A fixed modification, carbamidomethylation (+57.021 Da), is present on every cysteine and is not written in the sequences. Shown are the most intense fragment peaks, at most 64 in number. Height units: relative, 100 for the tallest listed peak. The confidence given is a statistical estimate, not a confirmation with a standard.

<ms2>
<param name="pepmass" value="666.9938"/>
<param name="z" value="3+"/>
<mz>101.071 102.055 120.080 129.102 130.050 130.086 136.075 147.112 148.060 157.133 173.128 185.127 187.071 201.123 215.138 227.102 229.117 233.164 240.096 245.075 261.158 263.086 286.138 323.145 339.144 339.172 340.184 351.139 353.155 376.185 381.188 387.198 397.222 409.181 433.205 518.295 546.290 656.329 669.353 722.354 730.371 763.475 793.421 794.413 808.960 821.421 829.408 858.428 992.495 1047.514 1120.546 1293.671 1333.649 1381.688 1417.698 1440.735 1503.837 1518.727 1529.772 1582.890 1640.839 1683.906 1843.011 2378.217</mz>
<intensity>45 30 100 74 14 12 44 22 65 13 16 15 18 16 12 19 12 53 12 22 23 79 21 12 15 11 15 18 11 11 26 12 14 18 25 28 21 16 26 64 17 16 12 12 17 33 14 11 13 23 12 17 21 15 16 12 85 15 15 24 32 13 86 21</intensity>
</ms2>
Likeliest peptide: FLDGIYVSEKGTVQQADE [0.90]
Elemental formula: C88H135N21O32
Monoisotopic mass: 1997.9582 Da
Share of listed intensity explained: 36%
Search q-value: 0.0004
Identified fragments:
- imm Q, 101.071
- imm E, 102.055
- imm F, 120.080
- y1-H2O, 130.050
- imm Y, 136.075
- y1, 148.060
- a2, 233.164
- y2-H2O, 245.075
- b2, 261.158
- y2, 263.086
- int. LDG, 286.138
- b3, 376.185
- b4, 433.205
- a5, 518.295
- b5, 546.290

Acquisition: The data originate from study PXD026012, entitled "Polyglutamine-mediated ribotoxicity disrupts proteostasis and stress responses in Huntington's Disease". The study's record names Homo sapiens and Mus musculus. Conditions of this sample: method: HCD, Orbitrap MS/MS peak list (MaxQuant). The protein sample was treated with trypsin for digestion. These are deconvoluted peaks, so an ion of higher charge, the precursor included, can appear at its 1+ m/z.